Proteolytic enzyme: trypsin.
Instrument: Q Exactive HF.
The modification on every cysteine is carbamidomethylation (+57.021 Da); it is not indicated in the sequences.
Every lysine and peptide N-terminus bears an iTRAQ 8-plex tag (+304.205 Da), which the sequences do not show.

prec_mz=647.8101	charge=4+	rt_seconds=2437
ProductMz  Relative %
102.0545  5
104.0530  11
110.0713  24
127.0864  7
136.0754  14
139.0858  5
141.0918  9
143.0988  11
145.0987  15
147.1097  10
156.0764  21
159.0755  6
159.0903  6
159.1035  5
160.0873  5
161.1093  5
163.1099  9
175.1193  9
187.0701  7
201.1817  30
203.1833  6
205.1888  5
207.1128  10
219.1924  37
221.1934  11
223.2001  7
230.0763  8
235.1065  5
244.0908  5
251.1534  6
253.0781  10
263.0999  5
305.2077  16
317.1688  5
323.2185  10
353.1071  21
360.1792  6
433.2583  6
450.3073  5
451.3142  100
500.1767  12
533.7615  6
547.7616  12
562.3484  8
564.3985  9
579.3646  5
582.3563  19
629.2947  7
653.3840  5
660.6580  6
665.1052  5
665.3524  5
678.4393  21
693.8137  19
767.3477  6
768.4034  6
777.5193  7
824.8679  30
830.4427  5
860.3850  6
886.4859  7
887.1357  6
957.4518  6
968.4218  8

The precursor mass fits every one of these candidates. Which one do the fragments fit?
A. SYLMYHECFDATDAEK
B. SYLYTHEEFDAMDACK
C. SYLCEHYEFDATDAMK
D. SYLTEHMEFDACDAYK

C, namely SYLCEHYEFDATDAMK. Ion matches (b and y): 1 for A, 1 for B, 11 for C and 1 for D.

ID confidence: 0.99
Labelled peaks: y1 (451.3142), b10^2+ (824.8679), immonium H (110.0713), y2 (582.3563), b8^2+ (693.8137), immonium Y (136.0754), b6^2+ (547.7616), immonium M (104.0530), b13^2+ (968.4218), b7^2+ (629.2947), b9^2+ (767.3477), b11^2+ (860.3850), b5 (957.4518), y3 (653.3840), immonium E (102.0545)